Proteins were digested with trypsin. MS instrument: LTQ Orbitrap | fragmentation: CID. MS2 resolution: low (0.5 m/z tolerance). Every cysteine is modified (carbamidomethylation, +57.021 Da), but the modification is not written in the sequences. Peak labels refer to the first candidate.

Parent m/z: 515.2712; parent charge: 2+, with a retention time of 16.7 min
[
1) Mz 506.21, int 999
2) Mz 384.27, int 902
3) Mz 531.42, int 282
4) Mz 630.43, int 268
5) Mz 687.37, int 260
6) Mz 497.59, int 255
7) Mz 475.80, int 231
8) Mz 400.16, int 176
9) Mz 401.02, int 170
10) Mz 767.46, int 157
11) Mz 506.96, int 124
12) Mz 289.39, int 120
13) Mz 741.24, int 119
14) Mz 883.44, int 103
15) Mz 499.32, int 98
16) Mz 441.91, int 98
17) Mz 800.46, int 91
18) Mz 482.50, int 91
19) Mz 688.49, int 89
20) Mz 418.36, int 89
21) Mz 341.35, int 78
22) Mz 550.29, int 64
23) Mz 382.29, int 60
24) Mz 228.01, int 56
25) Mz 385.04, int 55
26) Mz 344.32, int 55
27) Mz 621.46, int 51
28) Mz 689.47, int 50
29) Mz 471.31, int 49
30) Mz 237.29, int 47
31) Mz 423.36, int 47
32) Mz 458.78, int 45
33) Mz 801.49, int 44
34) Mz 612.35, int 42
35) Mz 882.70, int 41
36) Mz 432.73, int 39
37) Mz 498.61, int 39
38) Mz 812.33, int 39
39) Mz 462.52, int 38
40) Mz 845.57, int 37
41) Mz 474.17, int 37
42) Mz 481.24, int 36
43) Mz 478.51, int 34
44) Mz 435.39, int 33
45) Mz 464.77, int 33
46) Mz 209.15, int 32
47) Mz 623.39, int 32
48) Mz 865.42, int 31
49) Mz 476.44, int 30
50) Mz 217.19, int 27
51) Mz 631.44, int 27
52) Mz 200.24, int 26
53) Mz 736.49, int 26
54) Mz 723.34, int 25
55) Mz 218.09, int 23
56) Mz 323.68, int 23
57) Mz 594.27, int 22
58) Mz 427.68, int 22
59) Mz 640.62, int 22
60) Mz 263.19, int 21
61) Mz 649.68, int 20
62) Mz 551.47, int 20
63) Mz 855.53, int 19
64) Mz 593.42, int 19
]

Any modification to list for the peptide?
No modification to report.

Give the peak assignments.
506.21  prec-H2O++
384.27  y7++
531.42  y5
630.43  y6
400.16  b3
767.46  y7
289.39  y3
883.44  b8
499.32  b4
441.91  y8++
418.36  y4
382.29  b3-H2O
471.31  a4
612.35  b5
481.24  b4-H2O
631.44  y6 13C
200.24  y2-H2O
723.34  b6-H2O
594.27  b5-H2O
263.19  b2
855.53  a8

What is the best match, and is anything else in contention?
{"FDHVLEAAK": "almost certain, 99%"}

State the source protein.
Pyruvate, phosphate dikinase (ppdK_1, A0A1F2PIZ1, Acetobacterium wieringae), residues 153 to 161 (shared; other genes: 1).

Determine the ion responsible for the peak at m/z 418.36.
The ion observed at m/z 418.36 is y4. It represents the last 4 residues (EAAK), charge 1+.

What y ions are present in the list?
y3, y4, y5, y6, y7 and y8.